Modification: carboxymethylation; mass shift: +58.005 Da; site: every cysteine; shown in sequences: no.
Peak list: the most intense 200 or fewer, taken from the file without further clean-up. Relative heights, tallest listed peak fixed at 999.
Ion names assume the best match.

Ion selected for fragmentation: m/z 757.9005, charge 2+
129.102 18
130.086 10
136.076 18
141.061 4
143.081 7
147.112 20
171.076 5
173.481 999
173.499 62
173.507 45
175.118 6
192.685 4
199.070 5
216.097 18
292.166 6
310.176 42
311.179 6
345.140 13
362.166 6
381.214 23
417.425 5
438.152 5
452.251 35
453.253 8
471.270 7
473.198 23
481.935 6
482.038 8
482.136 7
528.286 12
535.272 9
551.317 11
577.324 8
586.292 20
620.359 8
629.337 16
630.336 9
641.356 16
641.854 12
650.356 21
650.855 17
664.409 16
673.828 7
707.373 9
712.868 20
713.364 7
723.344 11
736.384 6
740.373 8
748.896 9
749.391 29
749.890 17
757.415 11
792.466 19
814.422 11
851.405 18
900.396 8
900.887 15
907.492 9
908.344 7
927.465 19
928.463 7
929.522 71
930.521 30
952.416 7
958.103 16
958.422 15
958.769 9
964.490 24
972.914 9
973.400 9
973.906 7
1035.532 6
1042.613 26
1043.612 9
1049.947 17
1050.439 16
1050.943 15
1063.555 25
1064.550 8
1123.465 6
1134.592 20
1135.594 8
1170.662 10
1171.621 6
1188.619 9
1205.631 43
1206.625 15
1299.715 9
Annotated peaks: 147.112 (y1+), 310.176 (y2+), 381.214 (y3+), 452.251 (y4+), 551.317 (y5+), 664.409 (y6+), 792.466 (y7+), 929.522 (y8+), 1042.613 (y9+), 1170.662 (y10+), 1299.715 (y11+), 650.356 (y11++), 707.373 (y12++), 216.097 (b2+), 345.140 (b3+), 473.198 (b4+), 586.292 (b5+), 723.344 (b6+), 851.405 (b7+), 964.490 (b8+), 1063.555 (b9+), 1134.592 (b10+), 1205.631 (b11+), 129.102 (y1-H2O+), 130.086 (y1-NH3+), 292.166 (y2-H2O+), 577.324 (y10-NH3++), 641.356 (y11-H2O++), 199.070 (b2-NH3+), 1188.619 (b11-NH3+), 748.896 (prec-H2O++), 749.391 (prec-NH3++), 136.076 (imm(Y)), 311.179 (y2+ isotope), 453.253 (y4+ isotope), 641.854 (y11-H2O++ isotope), 650.855 (y11++ isotope), 749.890 (prec-NH3++ isotope), 930.521 (y8+ isotope), 1043.612 (y9+ isotope), 1064.550 (b9+ isotope), 1135.594 (b10+ isotope), 1206.625 (b11+ isotope)
Proposed sequence: TNEQIHQLVAAYK 99%
Modifications: none | Chemical formula: C67H107N19O21 | Matched intensity: 34% | Bonds covered: 12 of 12 | Order taken from the database: none

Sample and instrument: The sample was taken from Sus scrofa. Experimental condition: material: vocal fold; treatment: decellularized. The digestion used trypsin. The data come from Orbitrap Fusion.